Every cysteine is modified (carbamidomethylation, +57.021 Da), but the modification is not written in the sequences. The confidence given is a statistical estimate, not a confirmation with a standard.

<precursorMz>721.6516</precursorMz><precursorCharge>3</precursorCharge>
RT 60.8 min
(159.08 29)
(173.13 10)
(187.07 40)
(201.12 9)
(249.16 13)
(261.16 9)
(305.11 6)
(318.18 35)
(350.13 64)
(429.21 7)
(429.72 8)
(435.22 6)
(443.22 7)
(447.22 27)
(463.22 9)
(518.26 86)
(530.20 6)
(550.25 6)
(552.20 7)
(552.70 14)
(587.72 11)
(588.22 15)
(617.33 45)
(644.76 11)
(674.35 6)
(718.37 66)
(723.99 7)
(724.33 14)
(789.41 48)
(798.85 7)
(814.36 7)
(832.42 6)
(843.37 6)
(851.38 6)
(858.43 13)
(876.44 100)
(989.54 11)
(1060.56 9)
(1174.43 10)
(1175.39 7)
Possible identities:
* GEYLSGSQLDALSATVAEGNK + an iron(III) ion in place of three protons (+52.911 Da) (site open): 90%
Matched peaks: 159.08: a2; 173.13: int. LS-28; 187.07: b2; 201.12: int. LS; 261.16: y2; 318.18: y3; 350.13: b3; 429.21: y4-18; 429.72: y9-18^2; 435.22: a4; 447.22: y4; 463.22: b4; 518.26: y5; 550.25: b5; 617.33: y6; 718.37: y7; 789.41: y8; 858.43: y9-18; 876.44: y9; 989.54: y10; 1060.56: y11; 1174.43: b11

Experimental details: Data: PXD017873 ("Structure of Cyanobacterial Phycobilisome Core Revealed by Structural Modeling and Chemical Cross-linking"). The material is from Synechocystis sp. PCC 6803 substr. GT-S. Experimental condition: treatment: BS3 chemical cross-linking. The digesting enzyme was trypsin. MS used: Q Exactive HF.